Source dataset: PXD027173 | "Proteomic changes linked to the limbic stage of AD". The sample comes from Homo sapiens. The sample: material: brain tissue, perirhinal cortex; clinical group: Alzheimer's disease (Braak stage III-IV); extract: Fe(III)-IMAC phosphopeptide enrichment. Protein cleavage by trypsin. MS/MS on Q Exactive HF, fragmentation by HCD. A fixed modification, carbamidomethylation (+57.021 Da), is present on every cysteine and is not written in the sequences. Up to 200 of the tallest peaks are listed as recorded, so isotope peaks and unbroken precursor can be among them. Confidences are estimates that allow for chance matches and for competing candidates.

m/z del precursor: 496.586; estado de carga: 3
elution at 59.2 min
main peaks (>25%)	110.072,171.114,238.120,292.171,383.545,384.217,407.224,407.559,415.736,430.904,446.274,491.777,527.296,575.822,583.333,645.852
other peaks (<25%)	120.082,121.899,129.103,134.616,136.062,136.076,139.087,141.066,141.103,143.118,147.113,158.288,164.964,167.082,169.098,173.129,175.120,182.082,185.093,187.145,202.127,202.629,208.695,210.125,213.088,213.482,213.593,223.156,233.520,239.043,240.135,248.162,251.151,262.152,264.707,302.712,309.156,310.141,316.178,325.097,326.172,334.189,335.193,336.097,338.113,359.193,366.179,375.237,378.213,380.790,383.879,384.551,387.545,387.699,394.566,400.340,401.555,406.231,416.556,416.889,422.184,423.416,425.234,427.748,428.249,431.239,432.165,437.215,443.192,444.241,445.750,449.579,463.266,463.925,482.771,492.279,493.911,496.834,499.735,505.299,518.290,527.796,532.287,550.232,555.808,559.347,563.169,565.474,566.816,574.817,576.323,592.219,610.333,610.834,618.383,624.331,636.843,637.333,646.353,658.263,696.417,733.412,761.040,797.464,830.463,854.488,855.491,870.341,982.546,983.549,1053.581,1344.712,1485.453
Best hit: VAS[Phospho]PAGAGTLHALSR, confident, 99%
Modifications: phosphorylation on S3 | Elemental formula: C60H103N20O22P | Monoisotopic mass: 1486.7293 Da | Explained intensity: 48% | Cleavages seen: 13 of 14 | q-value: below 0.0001 | Protein match: Guanine nucleotide exchange protein SMCR8 (SMCR8, Q8TEV9) | Protein positions: 788-802 | Protein's organism: Homo sapiens | Neutral mass: 1486.736 Da | Residues whose order the peaks leave open: V1-A2
Explained peaks:
110.07	immonium H
141.10	internal-PA-CO
143.12	a2
169.10	internal-PA
171.11	b2
175.12	y1
223.16	internal-LH-CO
239.04	internal-AS[Phospho]
240.14	b3-H3PO4
251.15	internal-LH
262.15	y2
292.17	y5 2+
336.10	internal-AS[Phospho]P
338.11	b3
375.24	y3
384.22	y12 3+
384.55	y12 3+ iso1
427.75	y8 2+
428.25	y8 2+ iso1
446.27	y4
463.27	y9 2+
463.93	precursor-H3PO4 3+
482.77	y10-H2O 2+
491.78	y10 2+
492.28	y10 2+ iso1
518.29	y11-H2O 2+
527.30	y11 2+
527.80	y11 2+ iso1
566.82	y12-H2O 2+
575.82	y12 2+
576.32	y12 2+ iso1
583.33	y5
610.33	y13-H3PO4 2+
610.83	y13-H3PO4 2+ iso1
645.85	y14-H3PO4 2+
646.35	y14-H3PO4 2+ iso1
696.42	y6
797.46	y7
854.49	y8
855.49	y8 iso1
982.55	y10
983.55	y10 iso1
1053.58	y11